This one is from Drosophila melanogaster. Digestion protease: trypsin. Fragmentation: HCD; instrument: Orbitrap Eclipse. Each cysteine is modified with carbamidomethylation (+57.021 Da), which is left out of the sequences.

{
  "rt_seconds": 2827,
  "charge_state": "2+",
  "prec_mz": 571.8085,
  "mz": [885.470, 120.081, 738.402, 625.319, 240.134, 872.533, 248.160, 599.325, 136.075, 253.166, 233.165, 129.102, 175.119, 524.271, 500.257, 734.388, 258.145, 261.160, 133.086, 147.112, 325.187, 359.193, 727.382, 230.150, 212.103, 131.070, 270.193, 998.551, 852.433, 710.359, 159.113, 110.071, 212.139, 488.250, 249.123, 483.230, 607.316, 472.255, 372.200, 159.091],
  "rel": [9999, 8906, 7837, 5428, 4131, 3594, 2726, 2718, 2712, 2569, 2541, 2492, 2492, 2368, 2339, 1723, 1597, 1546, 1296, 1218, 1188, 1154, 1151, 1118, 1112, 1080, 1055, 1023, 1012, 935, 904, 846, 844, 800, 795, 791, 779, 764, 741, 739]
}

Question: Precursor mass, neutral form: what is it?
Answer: The value is 1141.602 Da, the product of (m/z − 1.00728) and 2.

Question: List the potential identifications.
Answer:
1. GSIFLTFETK (prob. 0.99)

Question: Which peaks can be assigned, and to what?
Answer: imm. F 120.081 | y1-H2O 129.102 | y1 147.112 | a3 230.150 | IF-CO internal 233.165 | b3-H2O 240.134 | y2 248.160 | TF internal 249.123 | b3 258.145 | IF internal 261.160 | y3-H2O 359.193 | y4 524.271 | y5 625.319 | y6 738.402 | y7 885.470 | y8 998.551

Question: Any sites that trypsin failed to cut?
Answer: No site was missed.

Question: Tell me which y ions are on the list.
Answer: y1, y2, y4, y5, y6, y7 and y8.

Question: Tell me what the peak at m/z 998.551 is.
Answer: m/z 998.551 is due to y8, that is, the last 8 residues (IFLTFETK), charge 1+.